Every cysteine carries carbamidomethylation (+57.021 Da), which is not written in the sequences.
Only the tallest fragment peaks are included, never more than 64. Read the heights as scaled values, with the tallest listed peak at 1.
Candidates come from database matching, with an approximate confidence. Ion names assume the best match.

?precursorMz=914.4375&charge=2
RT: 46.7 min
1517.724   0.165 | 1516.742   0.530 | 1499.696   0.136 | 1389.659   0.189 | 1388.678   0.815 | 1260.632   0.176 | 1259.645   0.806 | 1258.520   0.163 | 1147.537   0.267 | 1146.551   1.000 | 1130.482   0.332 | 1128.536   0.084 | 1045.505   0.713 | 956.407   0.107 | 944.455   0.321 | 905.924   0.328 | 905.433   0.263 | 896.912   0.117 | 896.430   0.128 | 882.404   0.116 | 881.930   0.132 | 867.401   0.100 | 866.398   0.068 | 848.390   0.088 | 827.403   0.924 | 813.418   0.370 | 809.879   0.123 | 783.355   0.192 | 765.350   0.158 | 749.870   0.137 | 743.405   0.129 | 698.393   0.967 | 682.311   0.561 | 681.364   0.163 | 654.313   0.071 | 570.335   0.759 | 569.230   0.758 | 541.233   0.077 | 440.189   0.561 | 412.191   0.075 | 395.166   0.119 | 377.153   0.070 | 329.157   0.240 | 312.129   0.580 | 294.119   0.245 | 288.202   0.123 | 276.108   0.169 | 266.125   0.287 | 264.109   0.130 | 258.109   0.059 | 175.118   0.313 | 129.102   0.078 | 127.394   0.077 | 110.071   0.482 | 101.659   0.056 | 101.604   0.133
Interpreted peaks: 110.07: imm(H); 175.12: y1; 258.11: int QE; 266.13: int HQ; 288.20: y2; 294.12: b3-H2O; 312.13: b3; 377.15: int HQE-H2O; 395.17: int HQE; 412.19: a4; 440.19: b4; 541.23: a5; 569.23: b5; 570.34: y5; 681.36: y6-NH3; 682.31: b6; 698.39: y6; 749.87: y13-H2O++; 765.35: b7-H2O; 783.36: b7; 813.42: y7; 827.40: y14++; 866.40: b8-H2O; 905.43: precursor-H2O++; 905.92: precursor-NH3++; 944.46: y8; 1045.51: y9; 1128.54: y10-H2O; 1130.48: b10; 1146.55: y10; 1259.65: y11; 1388.68: y12; 1516.74: y13
Candidate sequences:
- SSHQELTTMDQPGQLR, high
Formula: C74H122N24O28S
Bonds covered: 12 of 15
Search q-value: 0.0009
Precursor neutral mass: 1826.860 Da

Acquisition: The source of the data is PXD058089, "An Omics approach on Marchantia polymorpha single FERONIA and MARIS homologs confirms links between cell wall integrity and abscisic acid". Sample: Marchantia polymorpha. Conditions of this sample: run type: fraction series; material: thallus with rhizoids; pooled conditions: Tak-1, Tak-2, Mpfer-1, Mpmri-1; extract: strong cation exchange fractionation; fraction: SCX fraction 7. The peptides come from proteins digested with trypsin. Note that the data were acquired on Q Exactive Plus with HCD fragmentation.